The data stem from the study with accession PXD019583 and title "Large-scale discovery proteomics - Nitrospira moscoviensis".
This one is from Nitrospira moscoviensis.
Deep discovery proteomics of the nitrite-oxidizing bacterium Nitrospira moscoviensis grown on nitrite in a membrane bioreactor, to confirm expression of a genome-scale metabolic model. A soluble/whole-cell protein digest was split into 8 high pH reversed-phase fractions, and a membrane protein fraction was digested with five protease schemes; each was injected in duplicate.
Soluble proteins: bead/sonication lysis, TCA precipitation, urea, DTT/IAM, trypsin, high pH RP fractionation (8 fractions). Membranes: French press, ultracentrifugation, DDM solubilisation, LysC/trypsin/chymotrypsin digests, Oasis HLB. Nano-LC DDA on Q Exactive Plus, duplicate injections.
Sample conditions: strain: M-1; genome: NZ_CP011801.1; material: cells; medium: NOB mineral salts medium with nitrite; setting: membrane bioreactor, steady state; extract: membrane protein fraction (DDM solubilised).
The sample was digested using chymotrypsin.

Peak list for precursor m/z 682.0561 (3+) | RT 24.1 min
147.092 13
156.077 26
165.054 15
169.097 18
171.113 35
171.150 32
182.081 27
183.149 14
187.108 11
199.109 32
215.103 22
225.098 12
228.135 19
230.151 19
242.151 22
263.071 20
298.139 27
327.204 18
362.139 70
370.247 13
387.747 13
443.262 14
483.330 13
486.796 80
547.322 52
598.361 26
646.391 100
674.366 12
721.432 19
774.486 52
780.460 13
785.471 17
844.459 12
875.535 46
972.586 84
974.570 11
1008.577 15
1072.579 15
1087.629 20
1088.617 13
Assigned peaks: 171.113 internal GI, 187.108 a2, 199.109 internal PT, 215.103 b2, 230.151 internal TK, 242.151 internal AGI, 263.071 internal DM[Oxidation], 298.139 b3-CH4SO, 327.204 internal PTK, 362.139 b3, 370.247 internal IKAG, 387.747 y7++, 443.262 y4-NH3, 486.796 y9++, 547.322 y5, 646.391 y6, 721.432 y14++, 774.486 y7, 780.460 b8-CH4SO, 785.471 y15++, 844.459 b8, 875.535 y8, 972.586 y9, 1008.577 b10-CH4SO, 1072.579 b10
Rank 1: VDM[Oxidation]IKAGIIDPTKVSRTAL
How sure: 99%
Not ruled out: none found
PTMs: oxidation on M3
Explained intensity: 75%
Bond coverage: 10 of 18
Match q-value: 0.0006
Protein match: Chaperonin GroEL (groEL, A0A0K2G9S5)
Measured neutral mass: 2043.146 Da
Order not shown by the fragments: V1-D2, A6-I8, I9-D10, S15-L19